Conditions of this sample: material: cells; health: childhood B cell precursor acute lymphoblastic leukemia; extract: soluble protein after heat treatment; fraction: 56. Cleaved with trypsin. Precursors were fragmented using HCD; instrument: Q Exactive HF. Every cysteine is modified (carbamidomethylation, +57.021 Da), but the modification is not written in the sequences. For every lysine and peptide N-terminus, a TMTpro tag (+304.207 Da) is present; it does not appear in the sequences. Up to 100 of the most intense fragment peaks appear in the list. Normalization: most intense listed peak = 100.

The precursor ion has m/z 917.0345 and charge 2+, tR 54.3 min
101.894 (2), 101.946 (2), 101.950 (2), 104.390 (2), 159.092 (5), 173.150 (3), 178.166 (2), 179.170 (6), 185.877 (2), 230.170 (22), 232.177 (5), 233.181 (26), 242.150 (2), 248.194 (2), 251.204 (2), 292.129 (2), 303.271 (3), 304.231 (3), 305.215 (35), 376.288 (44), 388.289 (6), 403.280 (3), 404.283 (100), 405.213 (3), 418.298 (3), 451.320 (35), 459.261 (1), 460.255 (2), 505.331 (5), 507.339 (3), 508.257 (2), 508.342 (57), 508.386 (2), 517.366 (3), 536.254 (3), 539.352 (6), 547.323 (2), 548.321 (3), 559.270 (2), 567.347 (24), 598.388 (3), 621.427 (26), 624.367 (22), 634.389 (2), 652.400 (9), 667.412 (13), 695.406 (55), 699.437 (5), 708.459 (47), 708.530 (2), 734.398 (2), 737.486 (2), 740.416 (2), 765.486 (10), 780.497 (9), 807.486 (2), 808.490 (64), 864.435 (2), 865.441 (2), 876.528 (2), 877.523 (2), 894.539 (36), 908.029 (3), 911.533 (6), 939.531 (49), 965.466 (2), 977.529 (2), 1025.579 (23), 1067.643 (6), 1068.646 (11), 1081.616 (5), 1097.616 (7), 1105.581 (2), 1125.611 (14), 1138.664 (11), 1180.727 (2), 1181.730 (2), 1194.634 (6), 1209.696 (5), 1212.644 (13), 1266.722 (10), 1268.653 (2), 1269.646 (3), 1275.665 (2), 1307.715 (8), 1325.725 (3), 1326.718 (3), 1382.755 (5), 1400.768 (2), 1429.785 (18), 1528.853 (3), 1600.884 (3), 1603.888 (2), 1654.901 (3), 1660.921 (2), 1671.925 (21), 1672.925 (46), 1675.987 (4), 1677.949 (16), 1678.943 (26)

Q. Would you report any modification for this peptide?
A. No, none to report.

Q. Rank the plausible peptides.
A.
1. VYGALMWSLGK - 99%

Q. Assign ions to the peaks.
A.
159.092  imm(W)
242.150  internal GAL
292.129  internal YGA
305.215  whole tag
376.288  a1
404.283  b1
405.213  internal YGAL
451.320  y1
508.342  y2
539.352  a2
567.347  b2
621.427  y3
624.367  b3
667.412  a4
695.406  b4
708.459  y4
780.497  a5
808.490  b5
876.528  y5-H2O
894.539  y5
908.029  prec-H2O++
911.533  a6
939.531  b6
1025.579  y6
1097.616  a7
1125.611  b7
1138.664  y7
1194.634  b8-H2O
1209.696  y8
1212.644  b8
1266.722  y9
1307.715  b9-H2O
1325.725  b9
1326.718  b9 isotope
1382.755  b10
1429.785  y10
Likely co-fragmented peptide: VTFLPTGITFK, charge 2, m/z 916.56; its peaks: b2 505.331, y2 598.388, b3 652.400, y3 699.437, b4 765.486, y7 1067.643, y8 1180.727